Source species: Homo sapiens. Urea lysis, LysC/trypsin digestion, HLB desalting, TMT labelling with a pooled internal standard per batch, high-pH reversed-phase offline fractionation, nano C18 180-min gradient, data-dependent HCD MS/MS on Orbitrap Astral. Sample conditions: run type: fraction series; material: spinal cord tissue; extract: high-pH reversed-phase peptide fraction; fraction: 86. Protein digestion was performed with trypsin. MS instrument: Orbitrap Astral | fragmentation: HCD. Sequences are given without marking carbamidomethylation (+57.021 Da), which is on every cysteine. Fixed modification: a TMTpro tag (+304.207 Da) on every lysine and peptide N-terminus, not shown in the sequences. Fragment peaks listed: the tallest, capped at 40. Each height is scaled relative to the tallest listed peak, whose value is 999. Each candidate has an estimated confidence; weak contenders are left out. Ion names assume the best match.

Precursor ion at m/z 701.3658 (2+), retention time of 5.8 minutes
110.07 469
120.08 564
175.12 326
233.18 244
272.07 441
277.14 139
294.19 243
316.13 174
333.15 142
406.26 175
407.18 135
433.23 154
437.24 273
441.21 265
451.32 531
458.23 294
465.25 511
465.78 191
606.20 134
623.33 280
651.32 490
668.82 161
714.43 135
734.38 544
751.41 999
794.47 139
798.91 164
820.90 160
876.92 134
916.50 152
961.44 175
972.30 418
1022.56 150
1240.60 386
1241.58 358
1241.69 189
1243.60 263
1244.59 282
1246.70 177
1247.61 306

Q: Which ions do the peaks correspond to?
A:
y1: 175.12
y4-NH3: 441.21
y4: 458.23
b1: 465.25
a2: 623.33
b2: 651.32
y7-NH3: 734.38
y7: 751.41

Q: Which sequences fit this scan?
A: CWPPVPGER (0.98)

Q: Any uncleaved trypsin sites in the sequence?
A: None.

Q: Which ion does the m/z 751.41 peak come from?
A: mz=751.41; ion=y7; description=the last 7 residues (PPVPGER), charge 1+

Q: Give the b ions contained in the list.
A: b1 and b2.